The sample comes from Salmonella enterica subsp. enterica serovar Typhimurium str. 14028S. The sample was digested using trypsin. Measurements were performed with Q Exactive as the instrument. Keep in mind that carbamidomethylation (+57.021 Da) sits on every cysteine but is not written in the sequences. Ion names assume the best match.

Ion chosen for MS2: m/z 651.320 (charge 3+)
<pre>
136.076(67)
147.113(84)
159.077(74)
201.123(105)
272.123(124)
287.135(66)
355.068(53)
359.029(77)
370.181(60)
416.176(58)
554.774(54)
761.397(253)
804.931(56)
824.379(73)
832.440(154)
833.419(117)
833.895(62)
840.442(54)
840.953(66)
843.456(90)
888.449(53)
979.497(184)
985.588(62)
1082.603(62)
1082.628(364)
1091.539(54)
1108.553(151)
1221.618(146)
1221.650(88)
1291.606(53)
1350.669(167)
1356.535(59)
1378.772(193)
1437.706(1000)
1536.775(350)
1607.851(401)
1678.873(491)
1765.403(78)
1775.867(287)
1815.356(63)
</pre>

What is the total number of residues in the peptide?
Peptide length = 17 residues.

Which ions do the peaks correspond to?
{"147.113": "y1 +K", "761.397": "y6", "832.440": "y7 +A", "979.497": "y8 +F", "1108.553": "y9 +E", "554.774": "y9²⁺", "1221.618": "y10 +I", "1350.669": "y11 +E", "1437.706": "y12 +S", "1536.775": "y13 +V", "833.419": "y14²⁺ +E", "159.077": "b2 +TG", "287.135": "b3 +Q", "416.176": "b4 +E", "1775.867": "y15-H2O", "888.449": "y15-H2O²⁺"}

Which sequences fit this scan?
TGQEVSEIEFAPRETMK
Estimated probability: 99%